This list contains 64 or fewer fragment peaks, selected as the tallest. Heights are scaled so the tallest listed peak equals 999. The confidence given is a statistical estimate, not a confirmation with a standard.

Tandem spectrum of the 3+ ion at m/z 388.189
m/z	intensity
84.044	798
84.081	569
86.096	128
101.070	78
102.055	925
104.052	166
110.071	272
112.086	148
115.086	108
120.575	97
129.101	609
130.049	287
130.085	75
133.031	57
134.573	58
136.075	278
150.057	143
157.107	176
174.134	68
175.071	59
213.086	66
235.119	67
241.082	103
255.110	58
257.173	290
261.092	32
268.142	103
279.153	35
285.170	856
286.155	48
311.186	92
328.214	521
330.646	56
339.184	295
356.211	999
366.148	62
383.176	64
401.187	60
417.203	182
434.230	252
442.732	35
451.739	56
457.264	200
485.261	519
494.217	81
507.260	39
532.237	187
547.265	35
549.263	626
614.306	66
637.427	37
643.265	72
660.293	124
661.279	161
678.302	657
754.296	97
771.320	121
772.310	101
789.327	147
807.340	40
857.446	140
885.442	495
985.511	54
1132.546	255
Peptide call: RQAEEDRQM (99%)
Cleavages seen: 7 of 8
Fragment ions: Imm-E-18 = 84.04 | Imm-E = 102.06 | Imm-M = 104.05 | b2-17^2 = 134.57 | y1 = 150.06 | a2 = 257.17 | y2-17 = 261.09 | b2-17 = 268.14 | b2 = 285.17 | a3 = 328.21 | y5-18^2 = 330.65 | b3-17 = 339.18 | b3 = 356.21 | int(EDR-18) = 383.18 | int(EDR) = 401.19 | y3-17 = 417.20 | y3 = 434.23 | a4 = 457.26 | b4 = 485.26 | b8^2 = 507.26 | y4-17 = 532.24 | y4 = 549.26 | b5 = 614.31 | y5-18 = 660.29 | y5-17 = 661.28 | y5 = 678.30 | y6-18 = 789.33 | y6 = 807.34 | a7 = 857.45 | b7 = 885.44

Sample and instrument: The sample originates from Homo sapiens. The sample: material: leukemic blasts; clinical group: acute myeloid leukemia; extract: MHC class I peptides. Proteolytic digestion was not part of the sample preparation. Data were collected on Q Exactive HF.